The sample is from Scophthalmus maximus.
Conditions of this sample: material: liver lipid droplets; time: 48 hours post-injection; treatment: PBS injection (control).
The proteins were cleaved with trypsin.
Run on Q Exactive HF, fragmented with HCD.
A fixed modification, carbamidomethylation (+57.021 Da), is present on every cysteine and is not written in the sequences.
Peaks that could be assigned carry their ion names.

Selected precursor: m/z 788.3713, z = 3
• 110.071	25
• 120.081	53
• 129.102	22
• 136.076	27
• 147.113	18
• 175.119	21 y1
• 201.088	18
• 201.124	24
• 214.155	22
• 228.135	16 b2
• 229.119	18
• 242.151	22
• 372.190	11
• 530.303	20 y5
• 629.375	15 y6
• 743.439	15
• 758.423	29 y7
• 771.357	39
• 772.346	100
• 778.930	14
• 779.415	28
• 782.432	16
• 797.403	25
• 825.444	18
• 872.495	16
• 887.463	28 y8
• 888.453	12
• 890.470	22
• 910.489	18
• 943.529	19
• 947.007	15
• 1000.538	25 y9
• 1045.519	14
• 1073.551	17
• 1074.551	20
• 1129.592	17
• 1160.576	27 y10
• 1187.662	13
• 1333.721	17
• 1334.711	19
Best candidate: VQSDSDGCLQLCLEEVANGLR
Match confidence: 0.90
Molecular formula: C95H159N29O37S2 | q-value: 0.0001 | Measured neutral mass: 2362.092 Da | Order taken from the database: V1-Q2, S3-L11, A17-L20